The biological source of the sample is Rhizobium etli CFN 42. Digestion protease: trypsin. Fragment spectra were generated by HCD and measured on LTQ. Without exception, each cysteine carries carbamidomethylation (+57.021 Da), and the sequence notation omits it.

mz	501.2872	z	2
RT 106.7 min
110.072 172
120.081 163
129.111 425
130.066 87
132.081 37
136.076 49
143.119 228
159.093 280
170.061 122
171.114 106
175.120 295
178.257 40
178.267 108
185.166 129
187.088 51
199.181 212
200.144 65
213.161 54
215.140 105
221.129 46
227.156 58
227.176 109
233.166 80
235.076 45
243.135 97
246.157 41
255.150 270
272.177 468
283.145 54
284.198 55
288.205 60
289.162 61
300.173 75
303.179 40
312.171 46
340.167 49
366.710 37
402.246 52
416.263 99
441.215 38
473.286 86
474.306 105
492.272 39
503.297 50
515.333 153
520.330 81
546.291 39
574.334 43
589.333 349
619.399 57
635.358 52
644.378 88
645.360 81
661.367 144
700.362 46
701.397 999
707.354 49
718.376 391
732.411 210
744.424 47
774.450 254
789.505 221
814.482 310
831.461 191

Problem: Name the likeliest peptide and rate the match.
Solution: GLLEN(+0.98)SVIR
Confidence in the match: 95%

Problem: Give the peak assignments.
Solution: 143.119 -> a2+, 171.114 -> b2+, 175.120 -> y1+, 284.198 -> b3+, 288.205 -> y2+, 474.306 -> y4+, 589.333 -> y5+, 700.362 -> y6-H2O+, 718.376 -> y6+, 831.461 -> y7+
Another precursor seems to contribute: WLGEVLQR, charge 2, m/z 500.78; its peaks: 300.173 -> b2+, 303.179 -> y2+, 416.263 -> y3+, 515.333 -> y4+, 644.378 -> y5+, 701.397 -> y6+, 814.482 -> y7+